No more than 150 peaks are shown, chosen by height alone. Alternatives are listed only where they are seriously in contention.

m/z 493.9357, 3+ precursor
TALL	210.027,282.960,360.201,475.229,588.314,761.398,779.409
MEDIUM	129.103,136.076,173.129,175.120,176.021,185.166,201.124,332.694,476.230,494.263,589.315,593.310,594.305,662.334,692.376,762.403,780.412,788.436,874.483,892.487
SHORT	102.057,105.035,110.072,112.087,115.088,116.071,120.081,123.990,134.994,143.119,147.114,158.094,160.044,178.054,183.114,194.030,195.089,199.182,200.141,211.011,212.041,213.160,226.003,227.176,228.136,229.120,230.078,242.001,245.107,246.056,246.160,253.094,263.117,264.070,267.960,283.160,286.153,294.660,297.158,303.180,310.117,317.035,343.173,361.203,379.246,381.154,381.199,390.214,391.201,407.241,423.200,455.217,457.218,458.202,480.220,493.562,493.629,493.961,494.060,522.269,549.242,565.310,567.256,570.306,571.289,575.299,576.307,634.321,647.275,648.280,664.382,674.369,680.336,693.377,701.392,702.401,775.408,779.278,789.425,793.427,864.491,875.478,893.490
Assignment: VLGHDAVSILDGGAR (confidence 99%)
Modified residues: none | Calculated mass: 1478.7841 Da | Matched intensity: 60% | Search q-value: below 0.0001 | Residues whose order the peaks leave open: V1-L2, G3-H4
Assignments: y1 (175.12); y2 (246.16); y3 (303.18); y4 (360.20); y5 (475.23); y6 (588.31); y6++ (294.66); y7 (701.39); y8 (788.44); y13++ (634.32); b2 (213.16); b4 (407.24); b5 (522.27); b6 (593.31); b6++ (297.16); b7 (692.38); b8 (779.41); b8++ (390.21); b9 (892.49); y1-NH3 (158.09); y3-NH3 (286.15); y4-NH3 (343.17); y5-H2O (457.22); y5-NH3 (458.20); y6-H2O (570.31); y6-NH3 (571.29); b6-H2O (575.30); b7-H2O (674.37); b8-H2O (761.40); b8-H2O++ (381.20); b9-H2O (874.48); a2 (185.17); a4 (379.25); a6 (565.31); a7 (664.38); int SI-CO (173.13); int SI-H2O (183.11); int GH (195.09); int IL-CO (199.18); int SI (201.12); int IL (227.18); int LD (229.12); int DGG (230.08); int HD (253.09); int GHD (310.12); int GHDA (381.15); int LGHD (423.20); imm H (110.07); imm R-NH3 (112.09); y4 isotope (361.20); y5 isotope (476.23); b6-H2O isotope (576.31); y6 isotope (589.32); b7 isotope (693.38); y7 isotope (702.40); b8-H2O isotope (762.40); b8 isotope (780.41); b9 isotope (893.49)

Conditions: Enzymatic digestion was performed using trypsin. Which instrument? Q Exactive.